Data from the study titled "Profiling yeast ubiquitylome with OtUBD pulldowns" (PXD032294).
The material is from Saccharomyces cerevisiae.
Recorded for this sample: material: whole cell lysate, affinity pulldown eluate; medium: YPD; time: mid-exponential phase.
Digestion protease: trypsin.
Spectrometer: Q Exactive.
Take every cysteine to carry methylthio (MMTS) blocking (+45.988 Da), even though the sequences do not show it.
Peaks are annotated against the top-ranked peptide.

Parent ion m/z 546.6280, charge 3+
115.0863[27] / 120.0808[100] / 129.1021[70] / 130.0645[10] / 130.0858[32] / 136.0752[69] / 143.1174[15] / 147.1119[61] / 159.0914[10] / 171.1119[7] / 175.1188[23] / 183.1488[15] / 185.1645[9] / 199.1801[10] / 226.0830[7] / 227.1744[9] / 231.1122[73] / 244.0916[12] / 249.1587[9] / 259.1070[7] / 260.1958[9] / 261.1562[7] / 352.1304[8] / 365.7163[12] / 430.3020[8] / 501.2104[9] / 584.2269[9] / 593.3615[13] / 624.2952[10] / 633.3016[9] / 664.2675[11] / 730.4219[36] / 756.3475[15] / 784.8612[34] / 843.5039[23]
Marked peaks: immonium F (120.0808), y1-H2O (129.1021), y1-NH3 (130.0858), immonium Y (136.0752), GI-CO internal (143.1174), y1 (147.1119), GI internal (171.1119), LL-CO internal (199.1801), EN-H2O internal (226.0830), LL internal (227.1744), EN internal (244.0916), b2-NH3 (259.1070), y2 (260.1958), y6(2+) (365.7163), y4 (430.3020), b4-H2O (501.2104), y5 (593.3615), b10-H2O(2+) (624.2952), b10(2+) (633.3016), b5-H2O (664.2675), y6 (730.4219), y7 (843.5039)
Sequence: QFENYLLHYGIIK (near certain, 99%)
Calculated monoisotopic mass: 1636.8613 Da
Precursor error: +0.5 ppm
Bonds covered: 7 of 12
Protein: Protein kinase-like protein SCY1 (SCY1, P53009)
Species: Saccharomyces cerevisiae
Order not fixed by the main ion series: Q1-L6